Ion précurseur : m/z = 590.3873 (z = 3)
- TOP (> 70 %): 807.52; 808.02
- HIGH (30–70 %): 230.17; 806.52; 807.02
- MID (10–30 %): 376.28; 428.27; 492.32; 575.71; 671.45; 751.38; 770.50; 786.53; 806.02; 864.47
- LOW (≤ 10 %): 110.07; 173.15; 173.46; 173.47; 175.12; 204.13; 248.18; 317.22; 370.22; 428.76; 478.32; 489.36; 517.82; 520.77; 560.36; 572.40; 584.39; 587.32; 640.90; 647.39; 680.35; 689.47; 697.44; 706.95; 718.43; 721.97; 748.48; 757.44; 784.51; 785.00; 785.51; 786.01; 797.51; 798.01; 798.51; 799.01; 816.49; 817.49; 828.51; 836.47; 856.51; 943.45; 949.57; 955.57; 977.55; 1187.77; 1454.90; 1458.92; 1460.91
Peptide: [TMT6plex]-PTPTK[TMT6plex]PSLLK[TMT6plex] (prob. 0.99)
Mods: a TMT 6/10/11-plex tag on the N-terminus, a TMT 6/10/11-plex tag on K5 and a TMT 6/10/11-plex tag on K10
Molecular formula: C74[13C]12H148N15[15N]3O20
Monoisotopic mass: 1768.1431 Da
Share of listed intensity explained: 23%
Cleavages seen: 7 of 9
Species: Chaetomium thermophilum
Measured neutral mass: 1768.140 Da
Order not fixed by the main ion series: P3-T4, S7-L8
Fragment annotation:
- y1, 376.28
- y2, 489.36
- y4, 689.47
- y5, 786.53
- y6 2+, 572.40
- y8 2+, 671.45
- y9 2+, 721.97
- b2, 428.27
- b5 2+, 492.32
- b8 2+, 640.90
- b9 2+, 697.44
- precursor-H2O 3+, 584.39
- intact tag, 230.17

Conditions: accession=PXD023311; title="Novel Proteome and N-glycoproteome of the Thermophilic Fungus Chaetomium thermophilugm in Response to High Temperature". In terms of species, the sample is from Thermochaetoides thermophila. Recorded for this sample: strain: CGMCC 3.17990; material: mycelium; medium: CCM medium; time: 3 days growth; temperature: 30, 50 and 55 °C mixed in one TMT set; fraction: 15. The enzyme used for digestion was trypsin. For these measurements the instrument was Q Exactive Plus and fragmentation was done by HCD.